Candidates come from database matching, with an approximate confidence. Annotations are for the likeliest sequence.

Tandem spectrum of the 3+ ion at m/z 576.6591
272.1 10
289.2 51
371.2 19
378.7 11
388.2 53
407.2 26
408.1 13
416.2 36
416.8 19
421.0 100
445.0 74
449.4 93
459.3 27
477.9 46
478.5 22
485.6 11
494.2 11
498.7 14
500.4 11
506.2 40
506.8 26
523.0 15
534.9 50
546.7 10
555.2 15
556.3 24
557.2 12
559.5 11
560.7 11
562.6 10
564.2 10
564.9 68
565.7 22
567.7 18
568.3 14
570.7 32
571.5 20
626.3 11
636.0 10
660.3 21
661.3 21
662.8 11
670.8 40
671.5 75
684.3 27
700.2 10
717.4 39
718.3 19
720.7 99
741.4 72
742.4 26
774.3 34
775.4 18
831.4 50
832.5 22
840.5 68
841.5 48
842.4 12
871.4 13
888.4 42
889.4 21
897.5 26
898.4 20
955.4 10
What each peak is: 289.2 y_2, 388.2 y_3, 459.3 y_4, 660.3 y_6, 717.4 y_7, 774.3 y_8, 831.4 y_9, 416.2 y_9²⁺, 888.4 y_10, 445.0 y_10²⁺, 494.2 y_11²⁺, 523.0 y_12²⁺, 741.4 b_5, 840.5 b_6, 897.5 b_7, 477.9 b_8²⁺, 506.2 b_9²⁺, 534.9 b_10²⁺, 670.8 b_13²⁺, 720.7 b_14²⁺, 272.1 y_2-NH3, 556.3 y_5-NH3, 684.3 b_4 or y_15-H2O²⁺, 570.7 precursor-H2O³⁺, 557.2 y_5-NH3 13C, 718.3 y_7 13C, 742.4 b_5 13C, 775.4 y_8 13C, 832.5 y_9 13C, 889.4 y_10 13C
Likeliest peptide: [+229.1629]-IEVIGVGGGGSNAVNR 0.99
Formula: C70[13C]4H127N22[15N]O24
Calculated mass: 1726.9529 Da
Bonds covered: 10 of 15

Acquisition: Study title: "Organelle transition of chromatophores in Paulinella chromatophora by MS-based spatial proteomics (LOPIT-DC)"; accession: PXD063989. organism=Paulinella chromatophora. The proteins underwent trypsin digestion. The measurements used Orbitrap Fusion Lumos as the mass spectrometer and CID for fragmentation. Fragments were measured at unit resolution, so match them within 0.5 m/z.